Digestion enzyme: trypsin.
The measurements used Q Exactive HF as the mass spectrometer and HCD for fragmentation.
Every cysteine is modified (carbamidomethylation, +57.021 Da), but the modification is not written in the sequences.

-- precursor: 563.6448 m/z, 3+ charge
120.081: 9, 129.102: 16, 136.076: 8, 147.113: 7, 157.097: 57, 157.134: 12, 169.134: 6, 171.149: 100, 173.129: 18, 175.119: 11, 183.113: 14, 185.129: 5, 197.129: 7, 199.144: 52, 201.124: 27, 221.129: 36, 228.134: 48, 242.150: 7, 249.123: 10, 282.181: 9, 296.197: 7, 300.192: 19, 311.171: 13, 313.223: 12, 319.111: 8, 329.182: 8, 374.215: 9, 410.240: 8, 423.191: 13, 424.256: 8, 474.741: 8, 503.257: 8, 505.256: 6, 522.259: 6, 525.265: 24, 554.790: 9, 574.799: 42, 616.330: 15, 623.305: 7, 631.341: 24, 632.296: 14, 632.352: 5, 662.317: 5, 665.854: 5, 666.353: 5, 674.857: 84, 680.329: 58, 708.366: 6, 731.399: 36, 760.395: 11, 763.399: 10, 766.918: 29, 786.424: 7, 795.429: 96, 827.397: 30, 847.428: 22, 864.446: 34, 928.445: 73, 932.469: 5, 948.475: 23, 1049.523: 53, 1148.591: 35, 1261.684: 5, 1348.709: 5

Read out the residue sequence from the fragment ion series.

For precursor m/z 563.6448 and charge 3+: neutral mass 1687.913 Da.

Stepping through the y ions from the C-terminus, beginning from water plus a proton (19.018):
y1 175.119: +156.101 = R
y3 374.215: +199.096 = possibly A + Q
y4 503.257: +129.042 = E
y5 632.296: +129.039 = E
y6 760.395: +128.099 = K
y7 847.428: +87.033 = S
y8 948.475: +101.047 = T
y9 1049.523: +101.048 = T
y10 1148.591: +99.068 = V
y11 1261.684: +113.093 = L/I
y12 1348.709: +87.025 = S
Subtracting the last y ion from MH+: 340.21 = a gap of unknown composition

b series | from N-terminus | start H+ (1.007):
b? 157.097: +156.090 = possibly R, or G + V
b? 228.134: +71.037 = A

The complement of y 1348.709 lies 113.08 from b 228.134: L/I

Reading, N- to C-terminus: {156.090}ALSLVTTSKEE{199.096}R (unresolved stretches are given as masses). I and L are not distinguished.

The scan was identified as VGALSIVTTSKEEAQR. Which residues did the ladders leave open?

- VG: calculated 156.090, observed 156.090
- AQ: calculated 199.096, observed 199.096
Peptide mass: 1687.910 Da (calculated).

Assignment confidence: 0.99
What each peak is:
* 129.102 = a2
* 157.097 = b2
* 157.134 = int(AL-28)
* 173.129 = int(LS-28)
* 175.119 = y1
* 183.113 = int(LS-18)
* 185.129 = int(AL)
* 201.124 = int(LS)
* 228.134 = b3
* 242.150 = int(GAL)
* 282.181 = int(SIV-18)
* 300.192 = int(SIV)
* 329.182 = int(GALS)
* 374.215 = y3
* 410.240 = b5-18
* 474.741 = y8^2
* 503.257 = y4
* 525.265 = y9^2
* 574.799 = y10^2
* 631.341 = y11^2
* 632.296 = y5
* 665.854 = y12-18^2
* 666.353 = y12-18^2 isotope
* 674.857 = y12^2
* 731.399 = y13^2
* 760.395 = y6
* 766.918 = y14^2
* 786.424 = y15-18^2
* 795.429 = y15^2
* 847.428 = y7
* 948.475 = y8
* 1049.523 = y9
* 1148.591 = y10
* 1261.684 = y11
* 1348.709 = y12